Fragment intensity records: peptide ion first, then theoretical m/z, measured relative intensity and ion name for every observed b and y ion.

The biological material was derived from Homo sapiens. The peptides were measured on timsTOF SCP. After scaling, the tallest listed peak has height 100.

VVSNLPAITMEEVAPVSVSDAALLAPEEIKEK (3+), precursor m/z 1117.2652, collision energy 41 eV
• 286.176 (37) b3
• 400.219 (42) b4
• 404.250 (35) y3
• 513.303 (100) b5
• 646.377 (32) y5
• 681.393 (27) b7
• 794.477 (33) b8
• 850.459 (73) y16++
• 872.472 (36) y7
• 943.509 (24) y8
• 948.520 (53) y18++
• 984.038 (45) y19++
• 1026.565 (5) b10
• 1056.594 (28) y9
• 1098.094 (36) y21++
• 1162.615 (78) y22++
• 1419.246 (49) y27++
• 1454.756 (29) b14

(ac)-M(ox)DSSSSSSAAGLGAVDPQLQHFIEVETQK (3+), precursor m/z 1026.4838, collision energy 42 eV
• 376.219 (55) y3
• 392.112 (100) b3
• 479.144 (73) b4
• 565.796 (94) y9++
• 566.176 (17) b5
• 653.208 (56) b6
• 733.373 (54) y6
• 798.923 (63) y13++
• 827.272 (55) b8
• 856.436 (48) y14++
• 898.309 (17) b9
• 941.489 (62) y16++
• 970.000 (16) y17++
• 1026.368 (43) b11
• 1026.542 (50) y18++
• 1055.052 (67) y19++
• 1139.452 (26) b12
• 1169.605 (66) y22++
• 1213.122 (45) y23++
• 1256.638 (47) y24++

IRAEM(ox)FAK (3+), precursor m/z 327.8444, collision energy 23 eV
• 341.230 (79) b3
• 365.218 (22) y3
• 434.721 (100) y7++
• 470.272 (89) b4
• 617.308 (79) b5
• 712.333 (28) y6